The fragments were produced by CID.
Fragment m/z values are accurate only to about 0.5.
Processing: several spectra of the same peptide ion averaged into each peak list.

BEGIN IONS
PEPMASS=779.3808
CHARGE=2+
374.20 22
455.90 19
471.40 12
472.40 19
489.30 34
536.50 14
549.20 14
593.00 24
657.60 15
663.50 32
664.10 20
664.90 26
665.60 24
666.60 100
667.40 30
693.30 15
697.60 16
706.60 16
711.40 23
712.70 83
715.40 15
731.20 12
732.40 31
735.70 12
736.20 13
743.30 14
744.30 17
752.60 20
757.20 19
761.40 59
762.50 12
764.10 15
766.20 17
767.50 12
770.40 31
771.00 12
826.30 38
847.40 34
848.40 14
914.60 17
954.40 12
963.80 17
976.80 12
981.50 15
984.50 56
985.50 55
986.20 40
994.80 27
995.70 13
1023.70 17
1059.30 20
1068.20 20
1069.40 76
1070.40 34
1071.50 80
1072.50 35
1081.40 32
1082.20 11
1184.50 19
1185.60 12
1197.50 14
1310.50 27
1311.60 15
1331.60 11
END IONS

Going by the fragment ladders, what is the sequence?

The neutral mass calculated from the precursor m/z 779.3808 and charge 2+ is 1556.747 Da.

y-ion ladder, read starting at the C-terminus, from H2O plus a proton (19.018):
y ion 489.30: +470.28 = unidentified residues
y ion 732.40: +243.10 = a gap, perhaps D + K/Q, or E + N, or G + W, or R + S
y ion 847.40: +115.00 = D
y ion 984.50: +137.10 = H
y ion 1071.50: +87.00 = S
y ion 1184.50: +113.00 = L/I
y ion 1331.60: +147.10 = F
Gap from the last y ion to MH+: 226.15 = a gap, perhaps E + P, or L/I + L/I

Beginning at a proton (1.007), read the b ions from the N-terminus:
b ion 374.20: +373.19 = unidentified residues
b ion 711.40: +337.20 = unidentified residues
b ion 826.30: +114.90 = D
b ion 954.40: +128.10 = K/Q
b ion 1069.40: +115.00 = D
b ion 1197.50: +128.10 = K/Q
b ion 1310.50: +113.00 = L/I
Spacing between the final b ion and MH+ minus water: 229.24 = a gap, perhaps D + N, or K/Q + T

Together the steps give (226.15 Da)FLSHD(K/Q)D(K/Q)L(229.24 Da), with each open stretch written as its mass. Mass does not tell L from I, so L stands for either.

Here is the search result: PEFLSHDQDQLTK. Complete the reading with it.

The gap of 226.15 is PE, calculated 226.095.
The gap of 229.24 is TK, calculated 229.143.
Total: 1556.747 Da calculated, 1556.747 Da from the precursor.

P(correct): 0.99
Peak annotations: 666.60 [y11++] | 1071.50 [y9] | 1069.40 [b9] | 984.50 [y8] | 826.30 [b7] | 1072.50 [y9 M+1] | 847.40 [y7] | 1070.40 [b9 M+1] | 489.30 [y4] | 770.40 [precursor-H2O++] | 732.40 [y6] | 1310.50 [b11] | 593.00 [y10++] | 711.40 [b6] | 374.20 [b3] | 1184.50 [y10] | 1311.60 [b11 M+1] | 715.40 [y6-NH3] | 693.30 [b6-H2O] | 536.50 [y9++] | 848.40 [y7 M+1] | 1197.50 [b10] | 954.40 [b8] | 1185.60 [y10 M+1] | 1331.60 [y11]